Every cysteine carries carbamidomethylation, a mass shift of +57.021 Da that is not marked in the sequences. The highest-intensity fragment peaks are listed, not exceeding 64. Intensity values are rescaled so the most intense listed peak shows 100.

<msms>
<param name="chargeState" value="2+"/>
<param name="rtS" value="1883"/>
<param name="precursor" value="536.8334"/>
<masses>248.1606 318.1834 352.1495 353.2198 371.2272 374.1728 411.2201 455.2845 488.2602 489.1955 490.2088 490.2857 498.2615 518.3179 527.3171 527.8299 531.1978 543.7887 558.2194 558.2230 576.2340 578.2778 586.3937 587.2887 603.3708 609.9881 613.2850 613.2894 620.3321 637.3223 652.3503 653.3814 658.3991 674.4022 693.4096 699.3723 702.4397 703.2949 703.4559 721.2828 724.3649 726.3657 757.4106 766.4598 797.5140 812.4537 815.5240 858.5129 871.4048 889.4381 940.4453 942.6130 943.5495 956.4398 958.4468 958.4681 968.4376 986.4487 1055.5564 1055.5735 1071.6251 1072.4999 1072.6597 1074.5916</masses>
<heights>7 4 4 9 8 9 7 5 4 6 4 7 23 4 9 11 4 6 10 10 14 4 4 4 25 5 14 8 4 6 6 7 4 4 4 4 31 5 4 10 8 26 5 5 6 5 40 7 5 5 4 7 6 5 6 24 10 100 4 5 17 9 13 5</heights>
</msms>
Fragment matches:
248.1606 → y2
490.2857 → y4
603.3708 → y5
702.4397 → y6
815.5240 → y7
371.2272 → b3
797.5140 → y7-18
353.2198 → b3-18
527.8299 → parent-18^2
1072.6597 → parent
455.2845 → internal-VLLE
Ranked matches:
- EKLVLLETK (confidence 99%)
Elemental formula: C49H89N11O15
Monoisotopic mass: 1071.6540 Da
Matched intensity: 25%
Bonds covered: 5 of 8
Measured neutral mass: 1071.652 Da
Order taken from the database: E1-K2, L6-E7, T8-K9

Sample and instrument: The sample is from Chryseobacterium nematophagum. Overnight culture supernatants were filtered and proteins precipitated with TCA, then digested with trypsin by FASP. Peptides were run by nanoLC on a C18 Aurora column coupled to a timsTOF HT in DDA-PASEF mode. The peptides result from digestion with trypsin. Acquisition was done on timsTOF HT.